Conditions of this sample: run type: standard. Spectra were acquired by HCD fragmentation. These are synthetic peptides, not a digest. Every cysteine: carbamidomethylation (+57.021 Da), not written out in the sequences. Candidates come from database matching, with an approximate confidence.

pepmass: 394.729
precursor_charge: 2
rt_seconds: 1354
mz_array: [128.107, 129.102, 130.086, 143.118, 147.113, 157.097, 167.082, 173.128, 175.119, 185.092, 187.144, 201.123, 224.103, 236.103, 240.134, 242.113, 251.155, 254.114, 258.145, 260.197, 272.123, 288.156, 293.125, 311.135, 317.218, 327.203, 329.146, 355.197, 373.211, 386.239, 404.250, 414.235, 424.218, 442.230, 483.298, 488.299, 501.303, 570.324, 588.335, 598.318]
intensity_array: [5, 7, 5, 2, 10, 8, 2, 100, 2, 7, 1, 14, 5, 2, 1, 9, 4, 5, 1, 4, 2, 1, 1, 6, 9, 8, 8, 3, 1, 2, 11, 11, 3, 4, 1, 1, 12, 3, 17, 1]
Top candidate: SLSPSGLK (secure)
Chemical formula: C34H61N9O12
Intensity explained: 84%
Stretches of unproven order: S1-L2
Annotated peaks: y1 147.11, y2 260.20, y3 317.22, y4 404.25, y5 501.30, y5++ 251.16, y6 588.34, b2 201.12, b3 288.16, y1-H2O 129.10, y1-NH3 130.09, y4-H2O 386.24, y5-H2O 483.30, y6-H2O 570.32, a2 173.13, int SP-CO 157.10, int SP-H2O 167.08, int SP 185.09, int PSG-H2O 224.10, int SGL-H2O 240.13, int PSG 242.11, int SPS-H2O 254.11, int SGL 258.15, int SPS 272.12, int SPSG 329.15, int PSGL 355.20